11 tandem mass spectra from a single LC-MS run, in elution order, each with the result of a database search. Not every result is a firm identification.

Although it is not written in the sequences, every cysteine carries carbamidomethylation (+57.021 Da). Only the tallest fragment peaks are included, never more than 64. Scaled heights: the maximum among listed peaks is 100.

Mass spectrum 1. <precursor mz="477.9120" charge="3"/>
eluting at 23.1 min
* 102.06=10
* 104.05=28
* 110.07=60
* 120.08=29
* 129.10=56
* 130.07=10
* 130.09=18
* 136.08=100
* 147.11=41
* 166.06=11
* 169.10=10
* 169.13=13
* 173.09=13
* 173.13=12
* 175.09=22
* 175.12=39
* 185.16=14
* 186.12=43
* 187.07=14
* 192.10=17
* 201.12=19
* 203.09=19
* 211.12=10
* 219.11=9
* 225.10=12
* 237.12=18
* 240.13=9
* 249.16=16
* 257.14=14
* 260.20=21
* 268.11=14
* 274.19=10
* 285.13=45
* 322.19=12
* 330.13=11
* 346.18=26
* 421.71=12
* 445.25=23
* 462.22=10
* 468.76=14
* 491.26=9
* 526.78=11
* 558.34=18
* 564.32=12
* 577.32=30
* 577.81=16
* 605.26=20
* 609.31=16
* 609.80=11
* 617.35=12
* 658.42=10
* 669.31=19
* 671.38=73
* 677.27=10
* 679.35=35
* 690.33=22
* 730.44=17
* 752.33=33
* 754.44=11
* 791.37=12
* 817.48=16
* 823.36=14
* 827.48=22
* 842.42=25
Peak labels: imm(M) = 104.05, y1 = 175.12, b6-H2O 2+ = 330.13, y4 = 346.18, y5 = 445.25, y6 = 558.34, b6 = 677.27
Possible identities: {"RGDM(ox)NSPVLVGGGR at M+1": "likely, 80%"}

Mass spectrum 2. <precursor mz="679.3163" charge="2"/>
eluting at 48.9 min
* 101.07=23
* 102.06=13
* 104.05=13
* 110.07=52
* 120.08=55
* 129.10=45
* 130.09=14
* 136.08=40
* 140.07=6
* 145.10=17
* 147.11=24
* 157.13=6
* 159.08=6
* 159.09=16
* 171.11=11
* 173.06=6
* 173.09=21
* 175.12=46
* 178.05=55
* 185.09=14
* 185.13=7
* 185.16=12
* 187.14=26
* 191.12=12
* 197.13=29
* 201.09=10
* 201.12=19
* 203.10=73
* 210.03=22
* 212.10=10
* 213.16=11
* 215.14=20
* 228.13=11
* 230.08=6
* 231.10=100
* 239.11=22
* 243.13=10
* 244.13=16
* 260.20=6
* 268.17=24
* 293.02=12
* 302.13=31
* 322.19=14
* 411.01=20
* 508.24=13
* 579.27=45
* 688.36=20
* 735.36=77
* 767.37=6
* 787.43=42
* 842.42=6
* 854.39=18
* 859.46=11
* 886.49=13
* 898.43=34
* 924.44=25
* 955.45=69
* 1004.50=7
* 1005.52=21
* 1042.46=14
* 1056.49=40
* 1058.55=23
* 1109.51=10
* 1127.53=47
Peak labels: imm(M) = 104.05, imm(F) = 120.08, y1 = 175.12, b3 = 244.13, y2 = 322.19, y7 = 767.37, y8 = 854.39, y10 = 1042.46
Possible identities: {"SGVAGMSGVSSDFR at M+1": "likely, 80%"}

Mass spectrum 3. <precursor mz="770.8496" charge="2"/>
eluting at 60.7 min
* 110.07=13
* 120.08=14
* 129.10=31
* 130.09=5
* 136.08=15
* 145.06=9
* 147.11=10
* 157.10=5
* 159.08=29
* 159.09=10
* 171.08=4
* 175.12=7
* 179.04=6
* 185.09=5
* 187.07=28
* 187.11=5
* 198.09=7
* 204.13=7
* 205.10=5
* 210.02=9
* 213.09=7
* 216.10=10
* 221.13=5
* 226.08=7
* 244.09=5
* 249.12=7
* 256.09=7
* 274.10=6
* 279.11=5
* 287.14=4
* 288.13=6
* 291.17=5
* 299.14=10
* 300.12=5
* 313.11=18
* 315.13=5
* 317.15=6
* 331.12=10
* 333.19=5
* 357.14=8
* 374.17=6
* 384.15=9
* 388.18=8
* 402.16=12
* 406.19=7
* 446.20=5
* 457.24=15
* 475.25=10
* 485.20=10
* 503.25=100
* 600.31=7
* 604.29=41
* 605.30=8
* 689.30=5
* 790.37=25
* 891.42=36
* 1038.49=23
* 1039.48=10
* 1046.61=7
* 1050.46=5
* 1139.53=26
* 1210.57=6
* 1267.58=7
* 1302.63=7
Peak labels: imm(F) = 120.08, y1-H2O = 129.10, y1-NH3 = 130.09, internal SG = 145.06, y1 = 147.11, a2 = 159.08, imm(W) = 159.09, internal PS(fo)-CO = 185.09, b2 = 187.07, y2-NH3 = 187.11, internal ASG-H2O = 198.09, y2 = 204.13, internal PS(fo) = 213.09, internal ASG = 216.10, internal TF-CO = 221.13, internal TF = 249.12, b3-H2O = 256.09, b3 = 274.10, internal ASGA = 287.14, internal TW = 288.13, y3 = 291.17, internal PS(fo)S = 300.12, b4-H2O = 313.11, internal SGAT = 317.15, b4 = 331.12, internal PS(fo)SG = 357.14, a5 = 374.17, b5-H2O = 384.15, y4-H2O = 388.18, b5 = 402.16, y4 = 406.19, b6-H2O = 485.20, y5 = 503.25, y6 = 604.29, y7 = 790.37, y8 = 891.42, y9 = 1038.49, y10 = 1139.53, y11 = 1210.57, y12 = 1267.58
Possible identities: {"DASGATFTWTPS(fo)SGK": "likely, 80%", "DASGATFTWTPSS(fo)GK": "unlikely, 5%"}

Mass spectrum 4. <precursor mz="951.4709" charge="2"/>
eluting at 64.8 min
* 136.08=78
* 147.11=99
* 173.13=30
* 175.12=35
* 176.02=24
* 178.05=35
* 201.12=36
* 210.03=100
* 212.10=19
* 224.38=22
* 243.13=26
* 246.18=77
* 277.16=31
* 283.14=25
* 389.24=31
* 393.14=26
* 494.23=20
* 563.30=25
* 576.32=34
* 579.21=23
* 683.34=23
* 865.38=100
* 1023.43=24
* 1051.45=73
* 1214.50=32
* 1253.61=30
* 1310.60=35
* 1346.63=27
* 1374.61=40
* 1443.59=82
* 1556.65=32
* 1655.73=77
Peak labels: imm(Y) = 136.08, y1 = 147.11, y2 = 246.18, internal YND = 393.14, b7 = 865.38, b8 = 1051.45, b9 = 1214.50, b11 = 1443.59, b12 = 1556.65, b13 = 1655.73
Possible identities: {"RSENYSQWYNDLVVK at M+1": "confident, 99%"}

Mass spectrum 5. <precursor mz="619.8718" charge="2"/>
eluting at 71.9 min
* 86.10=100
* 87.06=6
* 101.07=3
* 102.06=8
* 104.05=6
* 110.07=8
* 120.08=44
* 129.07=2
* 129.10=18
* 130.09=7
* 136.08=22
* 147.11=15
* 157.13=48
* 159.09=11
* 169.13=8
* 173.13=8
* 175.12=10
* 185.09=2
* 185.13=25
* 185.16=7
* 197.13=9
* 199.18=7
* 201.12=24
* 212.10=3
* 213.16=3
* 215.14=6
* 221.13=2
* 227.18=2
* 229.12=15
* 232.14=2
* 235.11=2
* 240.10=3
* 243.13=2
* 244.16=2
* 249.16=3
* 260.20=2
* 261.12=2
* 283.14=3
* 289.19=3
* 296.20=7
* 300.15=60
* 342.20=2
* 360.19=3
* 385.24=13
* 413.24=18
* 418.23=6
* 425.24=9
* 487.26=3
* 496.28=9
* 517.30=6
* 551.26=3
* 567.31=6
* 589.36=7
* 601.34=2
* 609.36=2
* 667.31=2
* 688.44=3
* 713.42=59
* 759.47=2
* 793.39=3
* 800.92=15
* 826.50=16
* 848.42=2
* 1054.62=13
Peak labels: imm(L/I) = 86.10, imm(E) = 102.06, y1-H2O = 129.10, y1-NH3 = 130.09, y1 = 147.11, a2 = 157.13, internal PV-CO = 169.13, b2 = 185.13, internal PV = 197.13, internal II-CO = 199.18, y2-NH3 = 201.12, internal II = 227.18, internal ID = 229.12, y3 = 289.19, internal PVV = 296.20, b3 = 300.15, internal IDI = 342.20, a4 = 385.24, b4 = 413.24, y4 = 418.23, internal PVVE = 425.24, internal PVVEA = 496.28, y5 = 517.30, internal PVVEAA = 567.31, y7 = 713.42, y8 = 826.50, y10 = 1054.62
Possible identities: {"AIDIIPVVEAAK": "confident, 99%"}

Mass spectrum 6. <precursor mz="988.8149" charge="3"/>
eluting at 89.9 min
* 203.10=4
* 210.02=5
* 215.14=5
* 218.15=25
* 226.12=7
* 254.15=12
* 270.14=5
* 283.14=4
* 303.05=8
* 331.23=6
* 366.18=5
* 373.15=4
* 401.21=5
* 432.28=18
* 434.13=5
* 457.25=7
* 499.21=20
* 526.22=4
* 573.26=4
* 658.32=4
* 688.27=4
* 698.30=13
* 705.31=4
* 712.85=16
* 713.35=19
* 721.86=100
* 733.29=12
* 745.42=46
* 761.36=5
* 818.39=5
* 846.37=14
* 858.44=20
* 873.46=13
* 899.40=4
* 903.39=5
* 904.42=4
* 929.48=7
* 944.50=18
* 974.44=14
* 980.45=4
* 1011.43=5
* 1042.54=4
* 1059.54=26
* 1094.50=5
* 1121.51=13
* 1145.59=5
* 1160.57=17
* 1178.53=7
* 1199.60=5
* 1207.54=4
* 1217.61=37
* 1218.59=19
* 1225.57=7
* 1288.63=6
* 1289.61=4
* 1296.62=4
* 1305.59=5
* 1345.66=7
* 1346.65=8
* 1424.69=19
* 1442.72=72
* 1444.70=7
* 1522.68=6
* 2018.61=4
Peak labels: internal LT = 215.14, y2 = 218.15, internal PGA = 226.12, internal PGAG = 283.14, y3 = 331.23, internal GEW = 373.15, y4 = 432.28, internal CSGE = 434.13, internal PGAGTD = 499.21, y15-H2O 2+ = 712.85, y15-NH3 2+ = 713.35, y15 2+ = 721.86, b6 = 733.29, y7 = 745.42, a7 = 818.39, b7 = 846.37, y8 = 873.46, b8 = 903.39, y9 = 944.50, b9 = 974.44, y10 = 1059.54, b10 = 1121.51, b11 = 1178.53, y12-H2O = 1199.60, y12 = 1217.61, y13 = 1288.63, y14 = 1345.66, y15-H2O = 1424.69, y15 = 1442.72
Possible identities: {"LCSGEWLGAFGLTEPGAGTDAQGQQTIAK at M+1": "confident, 99%"}

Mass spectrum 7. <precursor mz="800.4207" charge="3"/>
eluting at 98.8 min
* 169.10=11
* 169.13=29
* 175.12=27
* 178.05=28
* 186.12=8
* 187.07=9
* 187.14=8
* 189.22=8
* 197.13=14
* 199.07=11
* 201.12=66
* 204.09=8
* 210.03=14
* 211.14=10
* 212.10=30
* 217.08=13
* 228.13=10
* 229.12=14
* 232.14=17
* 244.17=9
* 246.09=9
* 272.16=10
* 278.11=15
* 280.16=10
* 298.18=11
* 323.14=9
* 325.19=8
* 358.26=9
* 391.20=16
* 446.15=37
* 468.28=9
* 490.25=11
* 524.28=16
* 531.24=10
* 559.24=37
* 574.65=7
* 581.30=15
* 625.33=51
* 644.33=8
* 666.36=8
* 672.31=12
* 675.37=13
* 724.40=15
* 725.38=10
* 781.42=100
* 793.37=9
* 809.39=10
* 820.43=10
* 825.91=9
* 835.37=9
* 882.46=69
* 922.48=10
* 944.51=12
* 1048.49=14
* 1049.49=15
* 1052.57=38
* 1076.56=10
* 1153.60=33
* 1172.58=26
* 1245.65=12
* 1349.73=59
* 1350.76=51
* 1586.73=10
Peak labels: internal VP-CO = 169.13, y1 = 175.12, internal VP = 197.13, b2-H2O = 199.07, internal VT = 201.12, b2 = 217.08, internal NI = 228.13, internal YN = 278.11, internal PVT-H2O = 280.16, internal PVT = 298.18, internal LYN = 391.20, b4 = 446.15, internal PVTGL = 468.28, y4 = 524.28, a5 = 531.24, b5 = 559.24, y5 = 625.33, y13-H2O 2+ = 666.36, b6 = 672.31, y13 2+ = 675.37, y6 = 724.40, y7 = 781.42, b7 = 835.37, y8 = 882.46, b9 = 1048.49, b9 isotope = 1049.49, y10 = 1052.57, y11 = 1153.60, y13 = 1349.73
Possible identities: {"DTDNILYNVPVTGLTGVTSVYR at M+2": "confident, 99%"}

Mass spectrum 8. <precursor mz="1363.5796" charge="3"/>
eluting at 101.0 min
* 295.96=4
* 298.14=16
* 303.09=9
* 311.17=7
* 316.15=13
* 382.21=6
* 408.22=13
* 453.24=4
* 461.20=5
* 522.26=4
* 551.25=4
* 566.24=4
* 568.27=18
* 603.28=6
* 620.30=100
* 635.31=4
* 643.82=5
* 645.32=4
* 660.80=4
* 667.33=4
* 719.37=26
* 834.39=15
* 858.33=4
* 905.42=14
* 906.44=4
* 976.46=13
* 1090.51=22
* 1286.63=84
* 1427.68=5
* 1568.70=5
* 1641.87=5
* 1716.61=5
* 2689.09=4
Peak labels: b3-H2O = 298.14, internal PVN = 311.17, b3 = 316.15, internal PVNA = 382.21, y3 = 408.22, b4-H2O = 461.20, b5 = 566.24, internal PVNAAD = 568.27, y5-NH3 = 603.28, y5 = 620.30, y12-NH3 2+ = 635.31, y12 2+ = 643.82, y6 = 719.37, y7 = 834.39, y8 = 905.42, y9 = 976.46, y10 = 1090.51, y12 = 1286.63
Possible identities: {"DVTYSYEDGDLYHFMDNETYDDIPVNAADVPDNFK at M+1": "possible, 45%", "DVTYSYEDGDLYHFMDN(deam)ETYDDIPVNAADVPDNFK": "possible, 45%"}

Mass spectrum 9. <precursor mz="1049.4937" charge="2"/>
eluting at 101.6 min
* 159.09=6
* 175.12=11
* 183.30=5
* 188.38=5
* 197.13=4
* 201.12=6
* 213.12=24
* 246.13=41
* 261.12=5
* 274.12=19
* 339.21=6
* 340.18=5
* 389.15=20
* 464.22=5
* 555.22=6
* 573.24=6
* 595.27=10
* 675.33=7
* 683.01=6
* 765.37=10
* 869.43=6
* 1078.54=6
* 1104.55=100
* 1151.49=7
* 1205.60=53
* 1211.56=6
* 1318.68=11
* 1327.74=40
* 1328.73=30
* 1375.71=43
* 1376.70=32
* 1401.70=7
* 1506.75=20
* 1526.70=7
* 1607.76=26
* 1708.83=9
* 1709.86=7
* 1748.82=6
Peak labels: y1 = 175.12, a2 = 246.13, b2 = 274.12, internal PLE = 340.18, b3 = 389.15, y4 = 464.22, b5-H2O = 573.24, y5 = 595.27, y7 = 765.37, y10 = 1104.55, y11 = 1205.60, y12 = 1318.68, y13 = 1375.71, y14 = 1506.75, y16 = 1708.83
Possible identities: {"CIDTTMGLTPLEGLMMGTR at M+1": "confident, 99%"}

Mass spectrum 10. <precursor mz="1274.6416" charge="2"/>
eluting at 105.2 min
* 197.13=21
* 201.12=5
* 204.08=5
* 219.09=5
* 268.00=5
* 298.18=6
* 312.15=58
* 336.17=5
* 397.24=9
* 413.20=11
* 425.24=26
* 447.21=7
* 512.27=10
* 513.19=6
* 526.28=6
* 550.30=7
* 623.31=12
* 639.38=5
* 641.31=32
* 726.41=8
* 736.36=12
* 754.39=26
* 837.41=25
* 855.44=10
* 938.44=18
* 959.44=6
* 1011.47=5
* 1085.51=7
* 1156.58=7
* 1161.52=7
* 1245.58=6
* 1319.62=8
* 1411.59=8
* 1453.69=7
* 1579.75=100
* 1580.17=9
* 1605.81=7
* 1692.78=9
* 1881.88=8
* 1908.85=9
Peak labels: b2-H2O = 197.13, internal LS = 201.12, internal TPV = 298.18, internal PVN(deam) = 312.15, internal TPVN(deam) = 413.20, internal PVN(deam)L = 425.24, internal PVN(deam)LS = 512.27, b5 = 526.28, y5 = 550.30, b6 = 639.38, b7 = 726.41, y7 = 736.36, y8 = 837.41, b8 = 855.44, y9 = 938.44, y10 = 1085.51, y11 = 1156.58, y12 = 1319.62, y14 = 1579.75
Possible identities: {"LTPVN(deam)LSEIPYYAFTTGEFAGQK at M+1": "probable, 90%"}

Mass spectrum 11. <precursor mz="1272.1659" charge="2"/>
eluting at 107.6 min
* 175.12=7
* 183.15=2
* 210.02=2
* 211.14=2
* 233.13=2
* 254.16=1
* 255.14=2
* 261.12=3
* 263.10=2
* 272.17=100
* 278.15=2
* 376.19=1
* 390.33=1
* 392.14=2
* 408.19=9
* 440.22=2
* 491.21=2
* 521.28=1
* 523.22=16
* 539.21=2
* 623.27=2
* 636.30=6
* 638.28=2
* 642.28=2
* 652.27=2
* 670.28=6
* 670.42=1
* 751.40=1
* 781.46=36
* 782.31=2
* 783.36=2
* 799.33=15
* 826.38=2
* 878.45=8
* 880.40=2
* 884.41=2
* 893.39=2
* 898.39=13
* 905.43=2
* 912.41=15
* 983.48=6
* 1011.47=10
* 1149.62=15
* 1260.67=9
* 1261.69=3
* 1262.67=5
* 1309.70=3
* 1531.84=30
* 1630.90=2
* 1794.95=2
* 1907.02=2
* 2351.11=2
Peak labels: y1 = 175.12, a2 = 183.15, b2 = 211.14, internal PY-CO = 233.13, y2-H2O = 254.16, y2-NH3 = 255.14, internal PY = 261.12, internal FD = 263.10, y2 = 272.17, internal FEV = 376.19, internal DFE = 392.14, internal PYF = 408.19, b4 = 521.28, internal PYFD = 523.22, internal FDFE = 539.21, b5 = 636.30, internal PYFDF = 670.28, y7 = 781.46, b6 = 783.36, internal PYFDFE = 799.33, a7 = 884.41, b7 = 912.41, a8 = 983.48, b8 = 1011.47, y11 = 1149.62, p-H2O 2+ = 1262.67, y15 = 1531.84, y16 = 1630.90, y18 = 1907.02
Possible identities: {"IPYFDFEVPTALPGVDPAILDPR at M+1": "probable, 90%"}

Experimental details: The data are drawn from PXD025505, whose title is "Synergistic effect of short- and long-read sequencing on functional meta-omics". The study compares short-read, long-read and hybrid metagenomic assemblies for gene and protein prediction. For one human fecal sample from a healthy volunteer, metatranscriptomic and metaproteomic data were used to check the metagenome-based protein predictions. The single metaproteomic run is searched against the predicted protein databases. Proteins co-extracted from frozen feces (Qiagen AllPrep, APP buffer precipitation); 1 µg run into one SDS gel band, in-gel reduction, alkylation and trypsin digestion; nanoLC-MS/MS with a 120 min gradient on a Q Exactive HF, data-dependent top-10. Conditions of this sample: organism: human gut metagenome; material: feces; clinical group: healthy; extract: protein fraction from sequential DNA/RNA/protein extraction, in-gel tryptic digest. The digesting enzyme was trypsin. The instrument was Q Exactive HF.